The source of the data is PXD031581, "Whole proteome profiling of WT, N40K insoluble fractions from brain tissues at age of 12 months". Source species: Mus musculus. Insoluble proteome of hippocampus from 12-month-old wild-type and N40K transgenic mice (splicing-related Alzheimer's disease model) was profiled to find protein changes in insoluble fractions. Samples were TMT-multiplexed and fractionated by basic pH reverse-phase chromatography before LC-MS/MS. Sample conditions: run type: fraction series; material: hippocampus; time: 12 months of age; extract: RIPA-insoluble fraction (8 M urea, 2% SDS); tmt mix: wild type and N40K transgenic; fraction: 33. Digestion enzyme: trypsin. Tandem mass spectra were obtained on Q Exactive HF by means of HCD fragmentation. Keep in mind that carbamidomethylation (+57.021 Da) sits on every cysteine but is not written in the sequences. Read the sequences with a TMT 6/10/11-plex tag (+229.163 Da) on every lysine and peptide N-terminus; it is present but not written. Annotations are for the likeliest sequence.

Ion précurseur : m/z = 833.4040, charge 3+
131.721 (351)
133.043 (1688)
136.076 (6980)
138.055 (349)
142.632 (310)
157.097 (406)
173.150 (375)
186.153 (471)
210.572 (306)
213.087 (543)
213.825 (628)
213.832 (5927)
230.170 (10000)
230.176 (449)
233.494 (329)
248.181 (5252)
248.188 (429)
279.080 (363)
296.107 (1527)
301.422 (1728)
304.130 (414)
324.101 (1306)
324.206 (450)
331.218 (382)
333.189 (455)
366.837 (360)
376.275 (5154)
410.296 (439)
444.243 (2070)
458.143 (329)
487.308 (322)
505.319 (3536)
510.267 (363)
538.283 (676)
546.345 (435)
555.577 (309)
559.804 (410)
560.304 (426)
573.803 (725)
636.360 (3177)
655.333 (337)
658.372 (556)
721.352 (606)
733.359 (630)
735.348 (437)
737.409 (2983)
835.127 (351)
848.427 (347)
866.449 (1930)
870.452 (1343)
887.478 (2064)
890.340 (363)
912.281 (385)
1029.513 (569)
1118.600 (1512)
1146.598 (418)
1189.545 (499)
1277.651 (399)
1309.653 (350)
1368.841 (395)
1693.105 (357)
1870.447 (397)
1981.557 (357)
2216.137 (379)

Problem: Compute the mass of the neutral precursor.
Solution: 2497.190 Da, which is the difference m/z − 1.00728 multiplied by 3.

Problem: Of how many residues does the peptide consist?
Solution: It contains 17 residues.

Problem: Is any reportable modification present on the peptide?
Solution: Modifications to report: none.

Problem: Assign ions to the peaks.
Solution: 230.170 = whole tag; 136.076 = imm. Y; 376.275 = y1; 505.319 = y2; 636.360 = y3; 737.409 = y4; 444.243 = b6++; 887.478 = b6; 866.449 = y5; 133.043 = imm. C(cam); 296.107 = int. YC-CO; 1118.600 = a9; 870.452 = b6-NH3; 324.101 = int. YC; 573.803 = b9++; 538.283 = b8++; 1029.513 = y6; 658.372 = b4-NH3; 213.087 = int. PD; 1189.545 = y7; 735.348 = b11++; 1146.598 = b9; 331.218 = b1; 1309.653 = b10; 655.333 = b10++; 487.308 = y2-H2O

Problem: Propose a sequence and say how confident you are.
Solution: TTRSPDTSAYCYETMEK
How sure: 99%
Runners-up: none close

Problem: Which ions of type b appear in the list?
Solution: b1, b6, b8, b9, b10 and b11.